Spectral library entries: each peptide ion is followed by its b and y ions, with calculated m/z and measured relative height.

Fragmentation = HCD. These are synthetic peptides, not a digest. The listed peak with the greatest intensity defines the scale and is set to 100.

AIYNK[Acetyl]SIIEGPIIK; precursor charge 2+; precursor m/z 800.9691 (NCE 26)
147.113   10 y1 | 185.128   16 b2 | 260.197   10 y2 | 348.192   9 b3 | 462.235   10 b4 | 470.334   16 y4 | 527.355   48 y5 | 570.355   10 y10^2+ | 627.377   16 y11^2+ | 632.340   28 b5
656.398   43 y6 | 708.909   50 y12^2+ | 719.372   7 b6 | 765.451   2 y13^2+ | 769.482   62 y7 | 832.456   6 b7 | 882.566   33 y8 | 945.540   5 b8 | 969.598   100 y9 | 1074.583   5 b9
1131.604   3 b10 | 1139.703   31 y10 | 1253.746   31 y11 | 1341.741   2 b12 | 1416.810   20 y12 | 1454.825   2 b13

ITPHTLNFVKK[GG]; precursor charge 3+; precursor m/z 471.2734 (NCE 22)
215.139   27 b2 | 261.156   3 y1 | 318.197   2 y4^2+ | 332.195   2 b6^2+ | 375.219   2 y5^2+ | 389.251   3 y2 | 449.251   2 b4 | 462.751   1 b8^2+ | 488.319   5 y3 | 550.298   1 b5
550.814   9 y8^2+ | 599.341   100 y9^2+ | 635.388   4 y4 | 649.864   32 y10^2+ | 749.430   5 y5 | 777.425   2 b7 | 924.494   1 b8 | 963.562   3 y7

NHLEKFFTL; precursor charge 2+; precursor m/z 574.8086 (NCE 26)
132.102   6 y1 | 233.150   45 y2 | 252.109   100 b2 | 365.193   29 b3 | 380.218   6 y3 | 385.203   3 b6^2+ | 458.737   18 b7^2+ | 494.236   11 b4 | 509.261   39 b8^2+ | 517.787   44 y8^2+
527.286   3 y4 | 622.331   6 b5 | 655.381   10 y5 | 769.399   13 b6 | 784.424   35 y6 | 897.508   71 y7 | 916.468   34 b7 | 1017.515   6 b8

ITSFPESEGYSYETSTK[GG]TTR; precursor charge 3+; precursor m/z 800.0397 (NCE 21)
175.119   1 y1 | 215.139   11 b2 | 276.167   1 y2 | 302.171   2 b3 | 377.214   1 y3 | 449.239   5 b4 | 454.743   3 y7^2+ | 619.352   1 y4 | 644.312   2 y10^2+ | 720.400   2 y5
754.355   3 y12^2+ | 807.432   3 y6 | 862.392   3 y14^2+ | 908.480   5 y7 | 926.913   2 y15^2+ | 975.440   100 y16^2+ | 1037.522   2 y8 | 1048.974   10 y17^2+ | 1092.490   38 y18^2+ | 1143.014   7 y19^2+
1200.585   1 y9 | 1287.618   2 y10

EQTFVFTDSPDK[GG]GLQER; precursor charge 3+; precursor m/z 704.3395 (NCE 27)
175.119   6 y1 | 258.108   15 b2 | 304.162   7 y2 | 359.156   6 b3 | 422.735   6 y6^2+ | 432.220   12 y3 | 480.249   2 y7^2+ | 506.225   3 b4 | 528.775   52 y8^2+ | 545.304   6 y4
572.291   30 y9^2+ | 602.326   30 y5 | 605.293   3 b5 | 629.805   14 y10^2+ | 680.329   36 y11^2+ | 753.863   100 y12^2+ | 803.397   51 y13^2+ | 844.464   14 y6 | 876.931   22 y14^2+ | 927.455   28 y15^2+
959.490   9 y7 | 1056.543   40 y8 | 1143.575   17 y9 | 1258.602   16 y10 | 1359.650   11 y11 | 1506.718   5 y12

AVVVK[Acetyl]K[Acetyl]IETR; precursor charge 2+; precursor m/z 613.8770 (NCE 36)
171.113   61 b2 | 175.119   17 y1 | 270.181   39 b3 | 276.167   21 y2 | 369.250   11 b4 | 405.209   21 y3 | 429.756   21 y6^2+ | 479.290   6 y7^2+ | 518.293   36 y4 | 539.355   5 b5
688.399   72 y5 | 858.504   100 y6 | 957.573   79 y7 | 1056.641   52 y8

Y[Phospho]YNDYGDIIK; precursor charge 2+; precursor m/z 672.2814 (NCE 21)
147.113   26 y1 | 260.197   23 y2 | 373.281   9 y3 | 407.100   41 b2 | 469.235   4 y8^2+ | 488.308   6 y4 | 521.143   11 b3 | 545.329   52 y5 | 550.767   8 y9^2+ | 636.170   27 b4
708.393   40 y6 | 799.233   14 b5 | 823.420   46 y7 | 856.255   2 b6 | 937.463   100 y8 | 971.282   4 b7 | 1084.366   8 b8 | 1100.526   6 y9 | 1197.450   10 b9

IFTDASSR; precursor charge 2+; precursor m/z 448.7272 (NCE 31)
175.119   5 y1 | 261.160   13 b2 | 262.151   2 y2 | 349.183   5 y3 | 420.220   45 y4 | 535.247   22 y5 | 636.295   100 y6 | 783.363   33 y7

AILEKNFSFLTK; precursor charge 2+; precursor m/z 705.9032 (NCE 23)
185.128   33 b2 | 248.160   33 y2 | 613.843   100 y10^2+ | 856.456   33 y7 | 984.551   33 y8 | 1113.594   33 y9 | 1226.678   17 y10

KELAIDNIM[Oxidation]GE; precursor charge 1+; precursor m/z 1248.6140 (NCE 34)
258.145   22 b2 | 352.117   37 y3 | 371.229   39 b3 | 442.266   52 b4 | 465.201   10 y4 | 555.350   86 b5 | 579.244   4 y5 | 670.377   100 b6 | 694.271   5 y6 | 784.420   65 b7
807.355   5 y7 | 878.392   3 y8 | 897.504   75 b8 | 1044.539   16 b9 | 1101.561   5 b10

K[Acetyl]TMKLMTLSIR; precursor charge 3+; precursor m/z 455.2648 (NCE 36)
175.119   41 y1 | 266.152   5 b4^2+ | 288.203   13 y2 | 375.235   69 y3 | 403.201   16 b3 | 488.319   54 y4 | 531.296   56 b4 | 589.367   100 y5 | 644.380   39 b5 | 720.407   31 y6
775.420   8 b6

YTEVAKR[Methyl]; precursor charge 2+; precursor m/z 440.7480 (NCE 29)
189.135   17 y1 | 244.171   1 y4^2+ | 265.118   19 b2 | 308.692   12 y5^2+ | 317.230   7 y2 | 359.216   45 y6^2+ | 388.267   30 y3 | 394.161   7 b3 | 487.335   48 y4 | 493.229   1 b4
616.378   100 y5 | 717.425   46 y6

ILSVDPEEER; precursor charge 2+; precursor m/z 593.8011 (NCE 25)
227.175   39 b2 | 304.162   2 y2 | 314.207   9 b3 | 330.153   2 y5^2+ | 387.667   2 y6^2+ | 480.717   3 y8^2+ | 537.259   7 y9^2+ | 659.299   41 y5 | 774.326   29 y6 | 873.395   13 y7
960.427   100 y8 | 1073.511   8 y9

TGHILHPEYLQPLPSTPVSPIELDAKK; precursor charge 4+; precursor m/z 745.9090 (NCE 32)
147.113   5 y1 | 275.208   3 y2 | 296.135   9 b3 | 346.245   7 y3 | 409.219   7 b4 | 430.559   6 b11^3+ | 443.233   12 b8^2+ | 457.271   12 y8^2+ | 461.272   5 y4 | 462.910   2 b12^3+
500.787   12 y9^2+ | 522.303   8 b5 | 524.764   37 b9^2+ | 574.356   7 y5 | 581.306   34 b10^2+ | 598.848   17 y11^2+ | 645.336   100 b11^2+ | 649.372   5 y12^2+ | 659.362   21 b6 | 693.862   17 b12^2+
703.398   9 y6 | 741.414   14 y14^2+ | 742.407   7 y20^3+ | 750.404   13 b13^2+ | 816.483   4 y7 | 846.483   3 y16^2+ | 885.458   4 b8 | 913.535   23 y8 | 1000.567   22 y9 | 1048.521   6 b9
1099.636   5 y10 | 1161.605   11 b10 | 1196.688   24 y11 | 1289.664   16 b11 | 1297.736   2 y12 | 1384.768   3 y13 | 1481.821   8 y14 | 1499.801   4 b13